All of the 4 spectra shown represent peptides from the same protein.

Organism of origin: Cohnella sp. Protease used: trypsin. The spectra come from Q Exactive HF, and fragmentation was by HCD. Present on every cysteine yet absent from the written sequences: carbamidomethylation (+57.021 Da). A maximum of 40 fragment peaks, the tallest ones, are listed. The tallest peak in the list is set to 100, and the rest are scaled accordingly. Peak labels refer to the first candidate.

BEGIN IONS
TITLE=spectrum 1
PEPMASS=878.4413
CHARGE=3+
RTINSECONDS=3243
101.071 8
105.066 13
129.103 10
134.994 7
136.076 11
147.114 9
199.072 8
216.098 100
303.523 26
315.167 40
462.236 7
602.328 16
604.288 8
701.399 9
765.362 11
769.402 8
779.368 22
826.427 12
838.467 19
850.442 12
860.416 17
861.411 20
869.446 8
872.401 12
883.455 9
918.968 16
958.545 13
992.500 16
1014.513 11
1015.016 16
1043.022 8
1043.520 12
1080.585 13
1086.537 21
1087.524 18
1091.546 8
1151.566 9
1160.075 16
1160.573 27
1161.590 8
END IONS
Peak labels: 602.33 y5+, 701.40 y6+, 1080.59 y9+, 883.46 y15++, 918.97 y16++, 992.50 y17++, 1043.02 y18++, 1086.54 y19++, 1160.08 y20++, 216.10 b2+, 315.17 b3+, 462.24 b4+, 1151.57 y20-NH3++, 199.07 b2-NH3+, 779.37 b7-H2O+, 101.07 immonium Q, 1043.52 y18++ isotope, 1160.57 y20++ isotope
Best match: SQVFSTFADNQTQVEIHVLQGER
Estimated confidence: 0.99

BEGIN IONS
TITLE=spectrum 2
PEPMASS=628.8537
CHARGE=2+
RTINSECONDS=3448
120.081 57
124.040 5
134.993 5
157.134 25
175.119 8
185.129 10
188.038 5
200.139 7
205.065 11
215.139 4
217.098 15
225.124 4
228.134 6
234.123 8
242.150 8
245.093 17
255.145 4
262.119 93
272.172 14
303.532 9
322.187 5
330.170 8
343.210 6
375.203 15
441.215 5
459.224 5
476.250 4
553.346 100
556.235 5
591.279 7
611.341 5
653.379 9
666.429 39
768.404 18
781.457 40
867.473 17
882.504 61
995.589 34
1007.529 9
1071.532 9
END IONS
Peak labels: 175.12 y1+, 272.17 y2+, 343.21 y3+, 553.35 y5+, 666.43 y6+, 781.46 y7+, 882.50 y8+, 995.59 y9+, 262.12 b2+, 375.20 b3+, 476.25 b4+, 591.28 b5+, 255.15 y2-NH3+, 245.09 b2-NH3+, 459.22 b4-NH3+, 234.12 a2+, 157.13 int. LA-CO, 185.13 int. LA, 200.14 int. NL-CO, 215.14 int. LT, 228.13 int. NL, 120.08 immonium F
Best match: FNLTDIPLAPR
Estimated confidence: 0.99

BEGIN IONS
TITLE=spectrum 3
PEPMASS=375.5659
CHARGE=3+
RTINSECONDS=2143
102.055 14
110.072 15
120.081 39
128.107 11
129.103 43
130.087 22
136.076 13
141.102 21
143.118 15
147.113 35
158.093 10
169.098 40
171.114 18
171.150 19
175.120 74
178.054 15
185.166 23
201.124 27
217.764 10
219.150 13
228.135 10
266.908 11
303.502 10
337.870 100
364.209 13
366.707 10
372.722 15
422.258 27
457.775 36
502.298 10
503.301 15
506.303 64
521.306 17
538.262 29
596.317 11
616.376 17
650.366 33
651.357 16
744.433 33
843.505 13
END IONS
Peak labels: 175.12 y1+, 616.38 y5+, 744.43 y6+, 372.72 y6++, 843.51 y7+, 422.26 y7++, 457.78 y8++, 506.30 y9++, 337.87 y9+++, 158.09 y1-NH3+, 364.21 y6-NH3++, 102.06 immonium E
Best match: IPAVQEAIKR
Estimated confidence: 0.99

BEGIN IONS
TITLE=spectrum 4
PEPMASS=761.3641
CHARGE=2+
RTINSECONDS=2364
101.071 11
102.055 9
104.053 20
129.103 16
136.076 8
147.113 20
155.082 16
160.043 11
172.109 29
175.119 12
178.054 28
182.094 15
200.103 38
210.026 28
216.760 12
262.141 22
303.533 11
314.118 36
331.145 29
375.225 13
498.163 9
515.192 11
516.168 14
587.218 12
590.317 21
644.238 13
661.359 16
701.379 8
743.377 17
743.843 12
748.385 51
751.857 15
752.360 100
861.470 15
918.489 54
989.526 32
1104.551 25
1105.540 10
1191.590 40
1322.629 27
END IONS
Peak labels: 147.11 y1+, 262.14 y2+, 375.23 y3+, 590.32 y5+, 661.36 y6+, 748.39 y7+, 861.47 y8+, 918.49 y9+, 989.53 y10+, 1104.55 y11+, 1191.59 y12+, 1322.63 y13+, 200.10 b2+, 331.15 b3+, 129.10 y1-H2O+, 182.09 b2-H2O+, 314.12 b3-NH3+, 515.19 b5-H2O+, 587.22 b6-NH3+, 644.24 b7-NH3+, 101.07 a1+, 172.11 a2+, 752.36 precursor-H2O++, 104.05 immonium M
Best match: QAMSDAGLSASQIDK
Estimated confidence: 0.99

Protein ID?
Chaperone protein DnaK (dnaK, A0ABT6TL40, Cohnella hashimotonis).

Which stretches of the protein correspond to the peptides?
QAMSDAGLSASQIDK (293-307), IPAVQEAIKR (317-326), SQVFSTFADNQTQVEIHVLQGER (394-416), FNLTDIPLAPR (428-438).

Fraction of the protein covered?
10% (59 of 616 residues).